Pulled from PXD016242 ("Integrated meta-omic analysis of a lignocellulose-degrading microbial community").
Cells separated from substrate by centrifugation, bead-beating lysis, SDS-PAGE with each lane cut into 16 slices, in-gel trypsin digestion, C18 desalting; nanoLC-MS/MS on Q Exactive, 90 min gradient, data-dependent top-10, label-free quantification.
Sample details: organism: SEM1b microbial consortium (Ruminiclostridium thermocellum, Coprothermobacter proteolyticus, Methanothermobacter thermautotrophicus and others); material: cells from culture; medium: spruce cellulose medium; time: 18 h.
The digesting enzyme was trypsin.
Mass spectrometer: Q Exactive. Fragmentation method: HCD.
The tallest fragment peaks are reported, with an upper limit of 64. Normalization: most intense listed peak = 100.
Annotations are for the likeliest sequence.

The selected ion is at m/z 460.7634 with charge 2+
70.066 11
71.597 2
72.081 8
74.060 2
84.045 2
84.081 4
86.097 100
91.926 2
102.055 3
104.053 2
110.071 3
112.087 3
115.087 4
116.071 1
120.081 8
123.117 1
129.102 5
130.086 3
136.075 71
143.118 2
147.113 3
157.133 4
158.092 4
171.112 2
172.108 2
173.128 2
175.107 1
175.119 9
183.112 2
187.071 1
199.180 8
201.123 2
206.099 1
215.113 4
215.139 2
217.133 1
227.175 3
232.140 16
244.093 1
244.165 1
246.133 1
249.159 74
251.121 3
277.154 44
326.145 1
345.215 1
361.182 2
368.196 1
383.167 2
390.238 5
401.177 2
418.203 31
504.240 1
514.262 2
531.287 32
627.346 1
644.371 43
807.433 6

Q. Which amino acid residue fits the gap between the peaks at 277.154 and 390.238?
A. The residue matching the gap of 113.084 is leucine or isoleucine (L/I), residue mass 113.084.

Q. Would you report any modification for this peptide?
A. No, none.

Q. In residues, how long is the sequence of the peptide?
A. Its length is 8 residues.

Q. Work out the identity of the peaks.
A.
y1 +R	175.119
y2 +G	232.140
y3 +E	361.182
y4 +G	418.203
y5 +L	531.287
y6 +L	644.371
y7 +Y	807.433
b2 +LY	277.154
b3 +L	390.238
y1-NH3	158.092
y2-NH3	215.113
y4-NH3	401.177
y5-NH3	514.262
y6-NH3	627.346
a2	249.159
int. LG-CO	143.118
int. LG	171.112
int. GE	187.071
int. LL-CO	199.180
int. LL	227.175
int. GEG	244.093
imm E-H2O	84.045
imm L/I	86.097
imm E	102.055
imm R-NH3	112.087
imm Y	136.075

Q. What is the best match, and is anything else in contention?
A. LYLLGEGR
Confidence: 95%

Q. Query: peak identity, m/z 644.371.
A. The peak at m/z 644.371 comes from y6, that is, the last 6 residues (LLGEGR), charge 1+.

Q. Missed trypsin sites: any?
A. There are none.

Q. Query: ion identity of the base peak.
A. The ion imm L/I accounts for m/z 86.097: the immonium ion of leucine or isoleucine.

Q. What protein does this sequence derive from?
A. Adenosylhomocysteinase (ahcY, L7VS45, Thermoclostridium stercorarium), residues 329 to 336.